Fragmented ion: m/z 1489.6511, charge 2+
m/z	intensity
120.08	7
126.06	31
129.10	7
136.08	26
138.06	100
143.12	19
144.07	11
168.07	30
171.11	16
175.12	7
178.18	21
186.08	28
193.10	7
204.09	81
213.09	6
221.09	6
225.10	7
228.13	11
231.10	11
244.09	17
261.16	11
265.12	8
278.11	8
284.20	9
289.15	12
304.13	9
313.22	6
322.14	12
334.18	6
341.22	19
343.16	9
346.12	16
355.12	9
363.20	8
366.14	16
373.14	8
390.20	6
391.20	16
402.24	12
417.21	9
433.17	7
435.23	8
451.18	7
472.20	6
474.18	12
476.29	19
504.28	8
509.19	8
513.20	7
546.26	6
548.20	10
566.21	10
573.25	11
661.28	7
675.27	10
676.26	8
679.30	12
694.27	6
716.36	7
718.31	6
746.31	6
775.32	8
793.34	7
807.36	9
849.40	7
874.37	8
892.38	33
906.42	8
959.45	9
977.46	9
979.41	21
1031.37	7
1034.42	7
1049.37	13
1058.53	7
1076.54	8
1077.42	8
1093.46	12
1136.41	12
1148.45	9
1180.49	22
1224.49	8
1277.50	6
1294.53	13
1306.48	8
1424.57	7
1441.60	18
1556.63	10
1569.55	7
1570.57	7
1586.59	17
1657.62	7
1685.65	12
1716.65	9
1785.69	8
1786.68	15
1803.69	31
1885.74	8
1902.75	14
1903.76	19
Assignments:
892.38 y9+
979.41 y10+ +S
1093.46 y11+ +N
1180.49 y12+ +S
1294.53 y13+ +N
1441.60 y14+ +F
1556.63 y15+ +D
1716.65 y16+ +C[Carbamidomethyl]
1803.69 y17+ +S
1902.75 y18+ +V
171.11 b2+ +GI
284.20 b3+ +L
341.22 b4+ +G
504.28 b5+ +Y
849.40 b8+ +TED
977.46 b9+ +Q
874.37 y9-H2O+
1277.50 y13-NH3+
1424.57 y14-NH3+
1785.69 y17-H2O+
1885.74 y18-NH3+
716.36 b7-H2O+
959.45 b9-H2O+
1058.53 b10-H2O+
143.12 a2+
313.22 a4+
476.29 a5+
244.09 int(DAG)
304.13 int(GYT-H2O)
322.14 int(GYT)
334.18 int(LGY)
343.16 int(DQV)
346.12 int(TED)
355.12 int(EDQ-H2O)
373.14 int(EDQ)
435.23 int(LGYT)
451.18 int(GYTE)
472.20 int(EDQV)
474.18 int(TEDQ)
509.19 int(YTED)
120.08 Imm-F
136.08 Imm-Y
1903.76 y18+ M+1
Suggested sequence: GILGYTEDQVVSC[Carbamidomethyl]DFNSNSHSSTFDAGA (prob. 99%)
Molecular formula: C125H184N34O49S
Calculated mass: 2977.2672 Da
Precursor error: +6.9 ppm
Backbone bonds with an ion: 16 of 27
Precursor neutral mass: 2977.288 Da
Residues the ladder does not order: G1-I2, T6-D8, H20-A28

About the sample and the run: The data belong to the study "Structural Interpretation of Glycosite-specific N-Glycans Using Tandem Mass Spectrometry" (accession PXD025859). Experimental condition: organism: Mus musculus; material: brain; treatment: sialidase. Enzyme used for proteolysis: trypsin. These are HCD spectra acquired on Orbitrap Fusion Lumos.